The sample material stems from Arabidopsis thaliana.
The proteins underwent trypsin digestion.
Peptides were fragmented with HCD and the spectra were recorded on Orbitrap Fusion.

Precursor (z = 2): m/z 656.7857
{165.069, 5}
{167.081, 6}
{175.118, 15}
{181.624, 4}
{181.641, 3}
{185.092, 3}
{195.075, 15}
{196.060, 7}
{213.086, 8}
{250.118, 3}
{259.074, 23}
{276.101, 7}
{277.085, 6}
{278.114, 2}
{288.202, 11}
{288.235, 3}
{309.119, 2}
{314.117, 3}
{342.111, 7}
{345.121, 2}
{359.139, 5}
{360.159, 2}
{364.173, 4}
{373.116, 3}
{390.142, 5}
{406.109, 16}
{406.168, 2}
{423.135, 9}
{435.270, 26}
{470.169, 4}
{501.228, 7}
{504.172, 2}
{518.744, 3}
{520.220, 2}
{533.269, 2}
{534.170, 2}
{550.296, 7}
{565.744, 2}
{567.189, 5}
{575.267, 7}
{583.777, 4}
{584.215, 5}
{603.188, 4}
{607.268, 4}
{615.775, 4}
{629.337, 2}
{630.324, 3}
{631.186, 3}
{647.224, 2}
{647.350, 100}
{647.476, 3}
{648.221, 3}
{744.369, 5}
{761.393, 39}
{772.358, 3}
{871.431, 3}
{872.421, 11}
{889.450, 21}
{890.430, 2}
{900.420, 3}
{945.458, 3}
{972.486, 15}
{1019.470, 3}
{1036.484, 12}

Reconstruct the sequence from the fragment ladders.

Neutral mass 1311.557 Da (precursor m/z 656.7857, 2+).

y ladder as read from the C-terminus, with water plus a proton (19.018) as the base:
y1 175.118: +156.100 = R
y2 288.202: +113.084 = L/I
y3 435.270: +147.068 = F
y4 550.296: +115.026 = D
y5 647.350: +97.054 = P
y6 761.393: +114.043 = N
y7 889.450: +128.057 = Q
y8 1036.484: +147.034 = M(+15.99)
What is left from the last y ion to MH+: 276.08 = a gap, perhaps E + M(+15.99)

What the steps support is {276.08}M[Oxidation]QNPDFLR; they leave the rest open. Mass does not tell L from I, so L stands for either.

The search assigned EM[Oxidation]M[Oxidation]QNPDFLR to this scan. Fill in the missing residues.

The gap of 276.08 is EM[Oxidation], calculated 276.078.
Its calculated mass is 1311.559 Da, and the precursor gives 1311.557.

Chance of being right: 99%
Marked peaks:
mz,ion
175.118,y1
213.086,b2-CH4SO
259.074,b2-H2O
276.101,internal-M[Oxidation]Q
277.085,b2
288.202,y2
390.142,internal-M[Oxidation]QN
406.109,b3-H2O
423.135,internal-M[Oxidation]M[Oxidation]Q
435.270,y3
518.744,y8++
533.269,y4-NH3
534.170,b4-H2O
550.296,y4
629.337,y5-H2O
630.324,y5-NH3
647.350,y5
744.369,y6-NH3
761.393,y6
872.421,y7-NH3
889.450,y7
972.486,y8-CH4SO
1036.484,y8